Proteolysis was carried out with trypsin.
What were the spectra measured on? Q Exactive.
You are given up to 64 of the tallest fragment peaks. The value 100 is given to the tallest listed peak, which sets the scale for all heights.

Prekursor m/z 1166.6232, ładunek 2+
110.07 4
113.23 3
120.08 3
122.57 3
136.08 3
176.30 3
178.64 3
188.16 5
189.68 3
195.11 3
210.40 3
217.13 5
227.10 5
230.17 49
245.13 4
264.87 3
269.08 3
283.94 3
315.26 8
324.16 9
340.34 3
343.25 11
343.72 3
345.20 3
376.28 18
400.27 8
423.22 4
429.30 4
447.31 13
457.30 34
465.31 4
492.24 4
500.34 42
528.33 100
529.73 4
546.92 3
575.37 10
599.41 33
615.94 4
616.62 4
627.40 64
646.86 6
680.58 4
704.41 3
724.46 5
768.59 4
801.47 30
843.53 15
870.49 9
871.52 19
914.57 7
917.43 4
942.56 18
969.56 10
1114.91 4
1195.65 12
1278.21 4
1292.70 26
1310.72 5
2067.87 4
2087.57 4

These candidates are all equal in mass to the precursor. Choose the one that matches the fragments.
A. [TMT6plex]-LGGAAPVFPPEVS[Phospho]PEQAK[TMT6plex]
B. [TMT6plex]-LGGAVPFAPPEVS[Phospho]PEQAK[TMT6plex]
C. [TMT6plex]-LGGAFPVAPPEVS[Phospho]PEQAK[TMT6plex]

[TMT6plex]-LGGAVPFAPPEVS[Phospho]PEQAK[TMT6plex], option B. Matched b and y ions by option: 10 for A, 13 for B and 11 for C.

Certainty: 0.99
Fragment assignments:
- b4, 528.33
- b5, 627.40
- tag ion, 230.17
- a4, 500.34
- b3, 457.30
- a5, 599.41
- y5, 801.47
- y10-H3PO4, 1292.70
- b7, 871.52
- y1, 376.28
- b8, 942.56
- a7, 843.53
- y2, 447.31
- y9-H3PO4, 1195.65
- b1, 343.25
- y3, 575.37
- y7-H3PO4, 969.56
- PPE internal, 324.16
- y6-H3PO4, 870.49
- a1, 315.26
- b2, 400.27
- a8, 914.57
- y10-H3PO4(2+), 646.86
- PE internal, 227.10
- b6, 724.46
- PF-CO internal, 217.13
- PF internal, 245.13
- a3, 429.30
- PPEV internal, 423.22
- y4, 704.41
- Imm-F, 120.08
- PP internal, 195.11